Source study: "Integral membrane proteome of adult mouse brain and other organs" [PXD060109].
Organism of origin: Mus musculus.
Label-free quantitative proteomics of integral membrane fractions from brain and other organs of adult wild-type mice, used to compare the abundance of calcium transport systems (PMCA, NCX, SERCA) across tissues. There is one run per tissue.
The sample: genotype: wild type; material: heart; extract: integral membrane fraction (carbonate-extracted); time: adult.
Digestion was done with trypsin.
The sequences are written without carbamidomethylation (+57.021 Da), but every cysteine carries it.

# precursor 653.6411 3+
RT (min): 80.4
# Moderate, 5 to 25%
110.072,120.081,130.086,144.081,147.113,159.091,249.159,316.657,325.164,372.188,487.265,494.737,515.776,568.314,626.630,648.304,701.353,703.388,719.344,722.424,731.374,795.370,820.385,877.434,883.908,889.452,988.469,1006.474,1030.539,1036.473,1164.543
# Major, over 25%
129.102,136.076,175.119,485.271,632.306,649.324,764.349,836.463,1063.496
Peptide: KGADIM(+15.99)YTGT(+27.99)LDCWRK (prob. 0.90)
Mods: oxidation on M6 and formylation on T10
Chemical formula: C84H131N23O27S2
Precursor error: -0.6 ppm
Bonds covered: 10 of 15
Measured neutral mass: 1957.901 Da
Order not fixed by the main ion series: K1-D4, C13-R15
Labelled peaks:
136.076: immonium Y
632.306: b6+
129.102: y1-H2O+
1063.496: y8+
764.349: y5+
649.324: y4+
485.271: b5+
120.081: b3-H2O++
1164.543: y9+
147.113: y1+
877.434: y6+
325.164: y4++
316.657: b6++
159.091: immonium W
795.370: b7+
372.188: b4+
494.737: y7-H2O++
1006.474: y7+
731.374: b7-CH4SO+
988.469: y7-H2O+
130.086: y1-NH3+